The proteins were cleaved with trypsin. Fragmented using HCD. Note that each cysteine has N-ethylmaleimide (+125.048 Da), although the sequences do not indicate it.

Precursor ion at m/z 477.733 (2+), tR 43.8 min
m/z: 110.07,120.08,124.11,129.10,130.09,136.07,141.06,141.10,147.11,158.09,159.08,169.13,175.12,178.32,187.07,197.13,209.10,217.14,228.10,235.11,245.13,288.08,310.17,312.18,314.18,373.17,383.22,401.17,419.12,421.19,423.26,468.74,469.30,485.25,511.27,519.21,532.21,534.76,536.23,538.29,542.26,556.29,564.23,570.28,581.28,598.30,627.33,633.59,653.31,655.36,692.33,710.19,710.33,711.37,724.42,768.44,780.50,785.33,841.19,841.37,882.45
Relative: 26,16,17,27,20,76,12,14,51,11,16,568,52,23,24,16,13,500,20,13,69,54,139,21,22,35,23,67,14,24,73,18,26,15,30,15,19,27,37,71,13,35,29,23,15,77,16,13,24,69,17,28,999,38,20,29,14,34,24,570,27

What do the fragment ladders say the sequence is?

The precursor ion (m/z 477.733, charge 2+) has a neutral mass of 953.451 Da.

Series: y; read from: C-terminus; start: water plus a proton (19.018):
y1 147.11: +128.09 = K
y2 310.17: +163.06 = Y
y3 423.26: +113.09 = L/I
y4 538.29: +115.03 = D
y5 653.31: +115.02 = D
y6 710.33: +57.02 = G
y7 841.37: +131.04 = M
Gap from the last y ion to MH+: 113.09 = L/I

b series, read from the N-terminus, starting from a proton (1.007):
b2 245.13: +244.12 = a gap, perhaps F + P, or L/I + M
b(n) 532.21: +287.08 = an open gap
From the last b ion to the whole peptide (MH+, less water): 404.24 = an open gap

Match = LMGDDLYK, mass (calc.) = 953.453 Da. Telling L from I takes more than these masses.

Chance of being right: 99%
Interpreted peaks:
ion	m/z
y6	710.33
y7	841.37
a2	217.14
y2	310.17
Y immonium	136.07
y3	423.26
y4	538.29
b2	245.13
internal GDDL	401.17
internal GDD	288.08
y1	147.11
y1-H2O	129.10
y7^2	421.19
y5	653.31
y1-NH3	130.09
b5	532.21
y6-H2O	692.33
internal MGDD	419.12
Further peaks fit a co-eluting peptide: LYHAAVLADAGNISQAHR [z=4] - y1 175.12, y2 312.18, y3 383.22, b4 485.25, y4 511.27, b5 556.29, y5 598.30, b6 655.36, b7 768.44, y8 882.45